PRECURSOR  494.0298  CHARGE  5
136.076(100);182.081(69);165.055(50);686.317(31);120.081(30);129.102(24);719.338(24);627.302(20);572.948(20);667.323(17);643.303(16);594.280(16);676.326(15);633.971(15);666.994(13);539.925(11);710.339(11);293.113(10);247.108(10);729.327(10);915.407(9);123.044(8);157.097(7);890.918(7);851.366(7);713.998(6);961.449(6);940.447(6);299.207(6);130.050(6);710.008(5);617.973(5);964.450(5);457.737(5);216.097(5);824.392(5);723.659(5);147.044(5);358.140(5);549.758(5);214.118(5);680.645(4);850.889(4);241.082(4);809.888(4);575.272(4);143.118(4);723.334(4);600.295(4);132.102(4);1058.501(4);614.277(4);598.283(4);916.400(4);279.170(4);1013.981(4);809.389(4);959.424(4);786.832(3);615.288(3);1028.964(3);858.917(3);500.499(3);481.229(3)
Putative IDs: {"VGGIKEDTEEHHLRDYFEEY": "good, 90%"}
Elemental formula: C109H156N28O38; Intensity explained: 49%; Bonds covered: 9 of 19; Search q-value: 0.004; Protein match: Heterogeneous nuclear ribonucleoproteins A2/B1 (HNRNPA2B1, P22626); Location: 116-135; Observed mass: 2465.113 Da; Order taken from the database: V1-G2, I4-E10, H12-D15
Fragment annotation: 120.081 = Imm-F, 129.102 = a2, 136.076 = Imm-Y, 157.097 = b2, 182.081 = y1, 214.118 = b3, 293.113 = y2-H2O, 299.207 = internal GIK, 572.948 = b15^3, 598.283 = b11^2, 627.302 = b16^3, 676.326 = b17^3, 719.338 = b18^3, 858.917 = b15^2, 940.447 = b16^2, 1013.981 = b17^2, 1058.501 = b10

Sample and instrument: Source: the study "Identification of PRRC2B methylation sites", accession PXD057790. The sample derives from Homo sapiens. Sample conditions: strain: HEK 293T; extract: chymotrypsin digest. The peptides result from digestion with chymotrypsin. These are HCD spectra acquired on Q Exactive.